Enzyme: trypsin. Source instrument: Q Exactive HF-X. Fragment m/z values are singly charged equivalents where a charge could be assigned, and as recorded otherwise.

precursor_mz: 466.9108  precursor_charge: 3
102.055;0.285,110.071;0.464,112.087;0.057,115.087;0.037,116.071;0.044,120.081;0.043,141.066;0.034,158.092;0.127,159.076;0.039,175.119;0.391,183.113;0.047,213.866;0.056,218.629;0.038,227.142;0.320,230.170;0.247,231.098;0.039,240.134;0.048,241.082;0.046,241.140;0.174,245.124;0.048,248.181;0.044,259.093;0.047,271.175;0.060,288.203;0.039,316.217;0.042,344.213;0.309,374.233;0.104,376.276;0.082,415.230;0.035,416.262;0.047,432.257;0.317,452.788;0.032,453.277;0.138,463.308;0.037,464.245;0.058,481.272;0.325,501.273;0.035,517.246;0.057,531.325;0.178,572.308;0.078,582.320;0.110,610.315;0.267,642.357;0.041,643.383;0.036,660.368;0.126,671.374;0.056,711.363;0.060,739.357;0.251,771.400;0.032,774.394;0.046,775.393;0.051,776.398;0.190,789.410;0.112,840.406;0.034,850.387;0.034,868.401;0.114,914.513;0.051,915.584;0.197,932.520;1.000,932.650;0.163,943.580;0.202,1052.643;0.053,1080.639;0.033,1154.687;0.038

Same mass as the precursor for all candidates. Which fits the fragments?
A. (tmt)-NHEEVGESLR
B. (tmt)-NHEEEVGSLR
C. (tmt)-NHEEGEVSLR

Choice B, (tmt)-NHEEEVGSLR.

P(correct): 99%
Ions assigned: imm(E) at 102.055; imm(H) at 110.071; imm(R-NH3) at 112.087; y1-NH3 at 158.092; y1 at 175.119; cleaved tag at 230.170; int(EE-CO) at 231.098; int(EE-H2O) at 241.082; b2^2 at 241.140; int(EE) at 259.093; y2-NH3 at 271.175; y2 at 288.203; a1 at 316.217; b1 at 344.213; y4-NH3 at 415.230; y4 at 432.257; a2 at 453.277; b2-NH3 at 464.245; b2 at 481.272; y5 at 531.325; a3 at 582.320; b3 at 610.315; y6-H2O at 642.357; y6 at 660.368; a4 at 711.363; b4 at 739.357; y7-H2O at 771.400; y7 at 789.410; a5 at 840.406; b5-H2O at 850.387; b5 at 868.401